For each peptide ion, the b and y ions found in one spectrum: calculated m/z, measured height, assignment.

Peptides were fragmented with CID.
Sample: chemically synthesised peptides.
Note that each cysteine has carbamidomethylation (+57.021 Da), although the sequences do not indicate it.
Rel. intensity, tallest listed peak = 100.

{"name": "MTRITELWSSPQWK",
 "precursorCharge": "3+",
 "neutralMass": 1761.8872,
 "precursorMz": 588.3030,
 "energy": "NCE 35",
 "ms2": [[279.655,3,"y4^2"],[323.171,3,"y5^2"],[333.192,7,"y2"],[366.689,8,"b6^2"],[389.197,2,"b3"],[423.231,13,"b7^2"],[459.727,39,"y7^2"],[461.251,3,"y3"],[502.281,29,"b4"],[516.271,76,"b8^2"],[558.303,41,"y4"],[559.787,33,"b9^2"],[580.790,7,"y9^2"],[603.328,11,"b5"],[631.314,2,"y10^2"],[645.336,39,"y5"],[715.858,8,"b12^2"],[732.367,100,"y6"],[808.898,30,"b13^2"],[816.431,3,"y13^2"],[845.455,37,"b7"],[918.447,20,"y7"],[1031.531,6,"y8"],[1118.566,1,"b9"]]}

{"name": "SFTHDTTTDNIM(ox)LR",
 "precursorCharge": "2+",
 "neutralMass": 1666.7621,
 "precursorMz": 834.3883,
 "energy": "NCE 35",
 "ms2": [[336.155,10,"b3"],[435.238,20,"y3"],[473.214,25,"b4"],[548.323,10,"y4"],[588.241,65,"b5"],[598.285,20,"y10^2"],[662.365,85,"y5"],[666.814,80,"y11^2"],[689.289,35,"b6"],[690.790,10,"b12^2"],[717.338,55,"y12^2"],[747.332,10,"b13^2"],[777.392,40,"y6"],[790.337,55,"b7"],[878.440,50,"y7"],[891.384,5,"b8"],[979.488,70,"y8"],[1006.411,55,"b9"],[1080.535,95,"y9"],[1120.454,10,"b10"],[1195.562,100,"y10"],[1233.538,20,"b11"],[1332.621,15,"y11"],[1380.574,5,"b12"],[1493.658,10,"b13"]]}

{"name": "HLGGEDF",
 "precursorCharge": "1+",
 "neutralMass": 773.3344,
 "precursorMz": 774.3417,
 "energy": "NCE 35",
 "ms2": [[251.150,53,"b2"],[281.113,5,"y2"],[308.172,5,"b3"],[365.193,5,"b4"],[467.177,3,"y4"],[494.236,48,"b5"],[524.199,12,"y5"],[609.263,100,"b6"],[637.283,33,"y6"]]}

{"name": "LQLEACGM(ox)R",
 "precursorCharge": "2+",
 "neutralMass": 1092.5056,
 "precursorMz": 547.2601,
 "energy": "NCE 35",
 "ms2": [[242.150,38,"b2"],[355.234,12,"b3"],[379.176,8,"y3"],[426.689,4,"y7^2"],[484.277,9,"b4"],[490.718,7,"y8^2"],[539.206,17,"y4"],[555.314,2,"b5"],[610.244,27,"y5"],[715.344,4,"b6"],[739.286,38,"y6"],[852.370,100,"y7"],[919.401,2,"b8"]]}

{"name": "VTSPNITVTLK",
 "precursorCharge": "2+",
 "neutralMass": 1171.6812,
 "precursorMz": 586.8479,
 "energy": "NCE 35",
 "ms2": [[201.123,12,"b2"],[281.184,8,"y5^2"],[361.245,6,"y3"],[443.274,30,"y8^2"],[460.313,4,"y4"],[486.790,100,"y9^2"],[537.314,6,"y10^2"],[561.361,16,"y5"],[612.335,4,"b6"],[674.445,12,"y6"],[788.488,4,"y7"],[812.451,2,"b8"],[885.540,50,"y8"],[972.572,72,"y9"],[1073.620,6,"y10"]]}